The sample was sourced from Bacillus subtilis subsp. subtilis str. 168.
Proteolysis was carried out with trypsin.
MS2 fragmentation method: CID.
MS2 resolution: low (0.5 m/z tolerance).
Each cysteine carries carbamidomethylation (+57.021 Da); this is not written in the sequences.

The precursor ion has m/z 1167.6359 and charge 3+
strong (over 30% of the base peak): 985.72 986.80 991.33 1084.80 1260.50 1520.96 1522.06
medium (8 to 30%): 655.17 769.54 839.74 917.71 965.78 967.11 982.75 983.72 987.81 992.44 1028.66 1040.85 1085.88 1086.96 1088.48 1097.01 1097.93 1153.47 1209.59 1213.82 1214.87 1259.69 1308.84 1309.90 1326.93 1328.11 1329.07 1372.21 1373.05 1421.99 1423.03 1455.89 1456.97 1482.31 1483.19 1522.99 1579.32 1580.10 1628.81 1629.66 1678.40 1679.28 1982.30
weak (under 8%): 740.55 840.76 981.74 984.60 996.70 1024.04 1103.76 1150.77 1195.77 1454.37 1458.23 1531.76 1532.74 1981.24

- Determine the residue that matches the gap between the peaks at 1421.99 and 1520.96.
  A residue mass of 99.07, that of valine (V), matches the observed gap of 98.97.

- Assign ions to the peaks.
  967.11 b(18)²⁺; 985.72 y(9); 986.80 y(9) iso1; 991.33 y(18)²⁺; 1024.04 b(19)²⁺; 1040.85 y(19)²⁺; 1084.80 y(10); 1085.88 y(10) iso1; 1088.48 b(20)²⁺ or y(20)-H2O²⁺; 1097.01 y(30)³⁺ or y(20)²⁺; 1195.77 y(11)-H2O; 1209.59 b(22)²⁺; 1213.82 y(11); 1214.87 y(11) iso1; 1259.69 y(23)²⁺; 1308.84 b(12); 1326.93 y(12); 1328.11 y(12) iso1; 1372.21 y(25)²⁺; 1421.99 b(13); 1455.89 y(13); 1456.97 y(13) iso1; 1520.96 b(14); 1522.06 b(14) iso1; 1531.76 y(28)²⁺; 1579.32 b(29)²⁺ or y(29)-H2O²⁺; 1628.81 b(30)²⁺; 1678.40 b(31)²⁺; 1981.24 y(18); 1982.30 y(18) iso1

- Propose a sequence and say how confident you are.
  LVLNVGYSHPVEIVPEEGIEIEVPSQTKVVVK
Assignment confidence: 99%

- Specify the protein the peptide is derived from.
  Large ribosomal subunit protein uL6 (rplF, P46898), residues 104 to 135.